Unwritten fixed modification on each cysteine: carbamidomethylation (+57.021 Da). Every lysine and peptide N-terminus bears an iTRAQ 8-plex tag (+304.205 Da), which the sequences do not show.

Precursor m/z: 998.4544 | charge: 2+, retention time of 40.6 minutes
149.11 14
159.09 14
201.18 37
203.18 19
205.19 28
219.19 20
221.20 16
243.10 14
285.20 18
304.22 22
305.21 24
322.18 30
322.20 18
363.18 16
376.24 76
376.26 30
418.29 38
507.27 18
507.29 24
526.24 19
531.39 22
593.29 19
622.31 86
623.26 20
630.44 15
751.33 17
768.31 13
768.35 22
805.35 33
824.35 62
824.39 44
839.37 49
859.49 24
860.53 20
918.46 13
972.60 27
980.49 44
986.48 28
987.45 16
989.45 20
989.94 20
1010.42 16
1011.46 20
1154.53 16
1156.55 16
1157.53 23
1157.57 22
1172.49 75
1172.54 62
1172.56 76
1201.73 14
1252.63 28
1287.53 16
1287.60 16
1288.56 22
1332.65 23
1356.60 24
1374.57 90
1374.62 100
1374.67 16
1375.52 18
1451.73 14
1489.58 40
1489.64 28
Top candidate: AMDSDWFAQNYMGR, near certain, 99%
Matched intensity: 32% | Cleavages seen: 10 of 13 | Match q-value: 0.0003 | Source protein: Trifunctional enzyme subunit beta, mitochondrial (HADHB, A0ABI7XL76) | Protein positions: 427-440
What each peak is:
y3	363.18
y4	526.24
y6	768.35
y7	839.37
y9	1172.54
y10	1287.53
y11	1374.57
y12	1489.64
b1	376.26
b2	507.29
b3	622.31
b7	1157.53
b9	1356.60
y5-NH3	623.26
y6-NH3	751.33
prec-H2O^2+	989.45
prec-NH3^2+	989.94
Imm-W	159.09
tag ion	305.21

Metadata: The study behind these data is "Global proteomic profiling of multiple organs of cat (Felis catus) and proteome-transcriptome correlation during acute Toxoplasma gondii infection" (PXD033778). Source organism: Felis catus. The sample: time: 7 days post-infection. The digest was prepared with trypsin. Acquisition instrument: TripleTOF 5600.